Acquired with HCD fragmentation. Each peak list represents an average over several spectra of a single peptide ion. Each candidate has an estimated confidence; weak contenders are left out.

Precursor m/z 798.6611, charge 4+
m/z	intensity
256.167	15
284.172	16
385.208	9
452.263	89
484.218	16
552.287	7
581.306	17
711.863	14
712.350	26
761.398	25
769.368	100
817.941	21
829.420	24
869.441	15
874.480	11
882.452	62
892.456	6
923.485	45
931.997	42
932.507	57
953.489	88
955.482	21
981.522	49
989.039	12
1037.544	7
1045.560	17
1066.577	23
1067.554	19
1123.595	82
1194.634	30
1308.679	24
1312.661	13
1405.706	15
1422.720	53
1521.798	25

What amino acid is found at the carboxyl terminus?
Lysine, symbol K.

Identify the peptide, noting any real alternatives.
M(ox)LASLPAEWSNIDILVNNAGLALGMEPAHK
Estimated probability: 0.85
Next best: MLASLPAEW(ox)SNIDILVNNAGLALGMEPAHK, probability 0.05; MLASLP(ox)AEWSNIDILVNNAGLALGMEPAHK, probability 0.05

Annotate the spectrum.
284.172 -> y2 +HK, 452.263 -> y4 +PA, 581.306 -> y5 +E, 712.350 -> y6 +M, 769.368 -> y7 +G, 882.452 -> y8 +L, 953.489 -> y9 +A, 1066.577 -> y10 +L, 1123.595 -> y11 +G, 1194.634 -> y12 +A, 1308.679 -> y13 +N, 1422.720 -> y14 +N, 711.863 -> y14(2+), 1521.798 -> y15 +V, 761.398 -> y15(2+), 817.941 -> y16(2+) +L, 874.480 -> y17(2+) +I, 931.997 -> y18(2+) +D, 1045.560 -> y20(2+) +NI, 829.420 -> b8, 1405.706 -> y14-NH3, 923.485 -> y18-NH3(2+), 484.218 -> int(PAEW), 932.507 -> y18(2+) M+1

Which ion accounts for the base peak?
Peak at m/z 769.368, assigned y7: the last 7 residues (GMEPAHK), charge 1+.